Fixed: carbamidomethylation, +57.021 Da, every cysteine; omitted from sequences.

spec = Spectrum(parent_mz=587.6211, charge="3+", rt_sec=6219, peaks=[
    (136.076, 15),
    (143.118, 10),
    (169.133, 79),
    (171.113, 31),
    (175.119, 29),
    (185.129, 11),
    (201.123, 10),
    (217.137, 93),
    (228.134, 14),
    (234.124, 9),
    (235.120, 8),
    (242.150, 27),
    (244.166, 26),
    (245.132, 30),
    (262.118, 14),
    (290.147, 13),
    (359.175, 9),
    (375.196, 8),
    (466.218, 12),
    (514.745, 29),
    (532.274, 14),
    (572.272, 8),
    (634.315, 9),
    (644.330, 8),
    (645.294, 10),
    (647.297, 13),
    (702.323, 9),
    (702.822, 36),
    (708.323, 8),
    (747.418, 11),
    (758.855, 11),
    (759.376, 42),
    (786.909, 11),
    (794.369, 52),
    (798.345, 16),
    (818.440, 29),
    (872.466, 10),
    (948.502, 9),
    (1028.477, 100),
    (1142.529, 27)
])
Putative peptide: IMINFNPHFDLEDR - near certain, 99%
Mods: none
Calculated monoisotopic mass: 1759.8352 Da
Intensity explained: 54%
Backbone bonds with an ion: 11 of 13
Organism: Mus musculus
Observed mass: 1759.841 Da
Order not shown by the fragments: I1-M2, L11-E12
Ions assigned: 1028.477 = y8, 217.137 = a2, 794.369 = y6, 245.132 = b2, 514.745 = y8++, 175.119 = y1, 1142.529 = y9, 532.274 = y4, 262.118 = int. NF, 228.134 = int. IN, 290.147 = y2, 647.297 = y5, 466.218 = y7++, 758.855 = y12++, 645.294 = y10++, 702.323 = y11++, 359.175 = int. MIN, 234.124 = int. NF-CO, 235.120 = int. PH

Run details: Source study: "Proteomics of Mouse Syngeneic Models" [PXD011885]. Sample origin: Mus musculus. Ten commonly used mouse syngeneic tumor models were characterised by proteomics, alongside genomics and transcriptomics, to compare them with human tumors for immuno-oncology model selection. Cells grown in vitro and tumors grown in immunocompetent strain-matched mice were split into membrane-enriched and soluble fractions. These runs are membrane fractions, one per model. Peptides were produced with trypsin as the protease. Instrument: Q Exactive, HCD.